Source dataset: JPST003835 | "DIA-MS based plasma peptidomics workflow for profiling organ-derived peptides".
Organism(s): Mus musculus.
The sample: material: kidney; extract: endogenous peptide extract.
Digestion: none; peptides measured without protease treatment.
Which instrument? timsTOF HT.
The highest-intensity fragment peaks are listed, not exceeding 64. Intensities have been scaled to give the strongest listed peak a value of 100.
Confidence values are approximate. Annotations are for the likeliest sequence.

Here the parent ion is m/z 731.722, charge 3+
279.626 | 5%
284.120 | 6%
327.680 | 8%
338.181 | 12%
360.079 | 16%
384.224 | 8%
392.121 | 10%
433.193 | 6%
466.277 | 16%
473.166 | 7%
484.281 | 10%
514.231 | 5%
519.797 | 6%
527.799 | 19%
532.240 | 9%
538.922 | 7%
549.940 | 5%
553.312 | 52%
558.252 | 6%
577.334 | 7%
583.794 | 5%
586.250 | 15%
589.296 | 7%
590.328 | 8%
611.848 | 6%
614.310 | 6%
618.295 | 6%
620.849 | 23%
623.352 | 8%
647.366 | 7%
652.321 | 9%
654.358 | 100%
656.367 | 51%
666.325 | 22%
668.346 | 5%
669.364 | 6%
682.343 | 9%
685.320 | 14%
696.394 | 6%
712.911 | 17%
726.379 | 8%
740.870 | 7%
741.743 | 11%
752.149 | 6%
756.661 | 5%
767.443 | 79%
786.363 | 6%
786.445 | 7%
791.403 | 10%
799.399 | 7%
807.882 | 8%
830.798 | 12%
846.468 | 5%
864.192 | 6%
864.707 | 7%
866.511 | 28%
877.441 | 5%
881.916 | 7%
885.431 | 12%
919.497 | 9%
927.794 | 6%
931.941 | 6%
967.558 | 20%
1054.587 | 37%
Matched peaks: 654.358 (b5), 767.443 (b6), 866.511 (b7), 967.558 (b8), 484.281 (b8 2+), 384.224 (b6 2+), 327.680 (b5 2+)
Shortlist:
1. KAYKYIVTCAVVQRSPYGF [0.90]
Modified residues: none; Formula: C103H157N25O26S; Monoisotopic mass: 2192.1452 Da; Explained intensity: 29%; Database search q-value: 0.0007; Protein match: Dynein light chain Tctex-type 3 (Dynlt3, P56387); Residues: 60-78; Precursor neutral mass: 2192.144 Da